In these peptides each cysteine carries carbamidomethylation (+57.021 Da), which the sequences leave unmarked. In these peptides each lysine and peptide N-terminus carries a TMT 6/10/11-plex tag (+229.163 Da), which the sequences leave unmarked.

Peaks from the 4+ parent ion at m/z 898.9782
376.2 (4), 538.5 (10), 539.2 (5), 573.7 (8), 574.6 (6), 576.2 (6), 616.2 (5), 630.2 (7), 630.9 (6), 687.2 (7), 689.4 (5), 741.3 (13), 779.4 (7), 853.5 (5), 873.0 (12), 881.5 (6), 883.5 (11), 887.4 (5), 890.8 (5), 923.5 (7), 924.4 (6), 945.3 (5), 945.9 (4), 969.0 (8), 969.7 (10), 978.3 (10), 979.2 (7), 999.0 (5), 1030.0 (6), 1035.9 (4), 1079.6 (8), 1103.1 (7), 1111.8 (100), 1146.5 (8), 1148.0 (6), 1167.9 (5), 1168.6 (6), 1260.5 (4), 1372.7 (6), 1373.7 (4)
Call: DTGISCDPALLPEPNHVM(ox)LNHLYALSIK
Assignment confidence: highly likely, 90%
Modified residues: oxidation on M18
Chemical formula: C154[13C]8H260N38[15N]2O47S2
Monoisotopic mass: 3591.8835 Da
Mass error: +0.1 ppm
Backbone bonds with an ion: 10 of 27
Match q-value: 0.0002
Protein match: 5'-AMP-activated protein kinase subunit beta-1 (Prkab1, Q9R078)
Organism: Mus musculus
Stretches of unproven order: D1-I4, S5-D7, P12-L22, Y23-A24, S26-I27
Peak identities:
mz,ion
376.2,y1
538.5,b8(2+)
573.7,b9(2+)
576.2,y3
616.2,b4
689.4,y4
741.3,y17(3+)
923.5,y6
969.0,b24(3+)
978.3,b7
979.2,b7 iso1
1146.5,b9
1167.9,y18(2+)
1372.7,b11
1373.7,b11 iso1

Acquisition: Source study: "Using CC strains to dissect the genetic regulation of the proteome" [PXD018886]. Material from Mus musculus was analysed. Sample details: material: liver; strain: Collaborative Cross inbred strains (mixed); mixed: 10 Collaborative Cross mice of both sexes plus pooled reference channel. Peptides were produced with trypsin as the protease. Tandem mass spectra were obtained on Orbitrap Fusion Lumos by means of CID fragmentation. The fragment scans are low resolution (about ±0.5 m/z).